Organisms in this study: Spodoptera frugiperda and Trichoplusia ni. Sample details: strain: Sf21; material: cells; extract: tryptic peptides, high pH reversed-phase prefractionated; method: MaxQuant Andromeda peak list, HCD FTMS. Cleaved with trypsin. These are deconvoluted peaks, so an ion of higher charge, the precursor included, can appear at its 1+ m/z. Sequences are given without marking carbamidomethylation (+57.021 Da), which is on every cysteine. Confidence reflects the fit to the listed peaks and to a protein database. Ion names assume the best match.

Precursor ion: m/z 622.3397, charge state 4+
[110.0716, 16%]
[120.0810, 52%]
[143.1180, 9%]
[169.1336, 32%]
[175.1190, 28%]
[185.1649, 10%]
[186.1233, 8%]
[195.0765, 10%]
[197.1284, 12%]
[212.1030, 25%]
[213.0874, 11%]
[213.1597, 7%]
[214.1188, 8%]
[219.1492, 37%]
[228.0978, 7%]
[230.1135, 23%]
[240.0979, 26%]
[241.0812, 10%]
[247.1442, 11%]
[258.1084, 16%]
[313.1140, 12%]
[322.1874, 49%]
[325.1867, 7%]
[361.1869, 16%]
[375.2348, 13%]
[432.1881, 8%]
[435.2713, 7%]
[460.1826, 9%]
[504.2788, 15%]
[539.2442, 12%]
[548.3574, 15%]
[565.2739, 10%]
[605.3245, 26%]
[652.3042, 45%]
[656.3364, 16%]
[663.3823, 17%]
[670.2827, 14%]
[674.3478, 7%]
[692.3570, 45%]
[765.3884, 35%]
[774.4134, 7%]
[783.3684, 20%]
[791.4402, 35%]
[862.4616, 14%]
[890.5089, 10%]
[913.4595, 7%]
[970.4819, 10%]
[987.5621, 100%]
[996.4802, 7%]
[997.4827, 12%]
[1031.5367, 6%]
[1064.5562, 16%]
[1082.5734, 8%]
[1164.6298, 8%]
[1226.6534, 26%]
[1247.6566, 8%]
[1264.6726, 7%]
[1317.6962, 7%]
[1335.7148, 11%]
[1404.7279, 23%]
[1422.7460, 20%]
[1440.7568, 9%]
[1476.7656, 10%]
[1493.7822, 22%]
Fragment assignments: 692.3570 is y6, 175.1190 is y1, 240.0979 is b2-H2O, 605.3245 is y5, 230.1135 is a2, 1493.7822 is b14-H2O, 1422.7460 is b13-H2O, 258.1084 is b2, 1064.5562 is b9-H2O, 110.0716 is Imm-H, 504.2788 is y4, 862.4616 is y8, 375.2348 is y3, 1335.7148 is b12-H2O, 241.0812 is b2-NH3, 1440.7568 is b13, 1082.5734 is b9, 1264.6726 is b11-H2O, 674.3478 is y6-H2O
Assignment: QEHVLQPLHVTASALGLSTETVR (fairly confident)
Mods: none | Elemental formula: C108H180N32O35 | Calculated monoisotopic mass: 2485.3289 Da | Explained intensity: 29% | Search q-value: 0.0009 | Source protein: T-complex protein 1 subunit delta (LOC118281587, A0A2H1V5C0) | Position in protein: 506-528 | Order not fixed by the main ion series: Q1-E2, H3-H9, V10-S13, A14-L15, G16-L17, T21-V22